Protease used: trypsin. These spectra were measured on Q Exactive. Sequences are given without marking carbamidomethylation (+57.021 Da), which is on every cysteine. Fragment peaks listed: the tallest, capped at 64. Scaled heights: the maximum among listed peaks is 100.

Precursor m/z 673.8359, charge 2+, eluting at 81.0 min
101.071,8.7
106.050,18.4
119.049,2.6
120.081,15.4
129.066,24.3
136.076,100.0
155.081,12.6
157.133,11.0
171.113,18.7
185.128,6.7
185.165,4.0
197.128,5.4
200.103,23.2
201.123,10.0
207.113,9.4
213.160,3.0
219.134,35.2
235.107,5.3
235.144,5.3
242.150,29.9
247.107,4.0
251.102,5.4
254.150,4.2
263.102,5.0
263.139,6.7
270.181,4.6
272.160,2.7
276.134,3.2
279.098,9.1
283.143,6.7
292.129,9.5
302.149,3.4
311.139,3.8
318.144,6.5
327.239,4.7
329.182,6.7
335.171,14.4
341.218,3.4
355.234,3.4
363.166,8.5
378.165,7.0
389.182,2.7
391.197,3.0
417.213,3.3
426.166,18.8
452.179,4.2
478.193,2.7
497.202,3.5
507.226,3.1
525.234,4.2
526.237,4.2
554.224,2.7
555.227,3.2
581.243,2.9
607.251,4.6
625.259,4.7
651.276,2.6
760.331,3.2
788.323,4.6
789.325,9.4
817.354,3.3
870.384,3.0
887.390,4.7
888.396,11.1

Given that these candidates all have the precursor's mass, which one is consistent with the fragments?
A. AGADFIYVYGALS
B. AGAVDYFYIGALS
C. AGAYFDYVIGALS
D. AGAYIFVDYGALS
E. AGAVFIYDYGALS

Option C.

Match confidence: confident, 99%
Explained peaks: 101.071 (a2), 106.050 (y1), 120.081 (imm(F)), 129.066 (b2), 136.076 (imm(Y)), 157.133 (int(AL-CO)), 171.113 (int(IG)), 185.128 (int(AL)), 185.165 (int(VI-CO)), 200.103 (b3), 201.123 (y2-H2O), 207.113 (int(AY-CO)), 213.160 (int(VI)), 219.134 (y2), 235.107 (int(AY)), 235.144 (int(YV-CO)), 242.150 (int(IGA)), 251.102 (int(DY-CO)), 263.102 (int(FD)), 263.139 (int(YV)), 270.181 (int(VIG)), 272.160 (y3-H2O), 279.098 (int(DY)), 283.143 (int(YF-CO)), 292.129 (int(GAY)), 311.139 (int(YF)), 329.182 (y4-H2O), 335.171 (a4), 341.218 (int(VIGA)), 355.234 (int(IGAL)), 363.166 (b4), 378.165 (int(DYV)), 426.166 (int(YFD)), 497.202 (int(AYFD)), 525.234 (int(FDYV)), 607.251 (b6-H2O), 625.259 (b6), 760.331 (a7), 788.323 (b7), 887.390 (b8)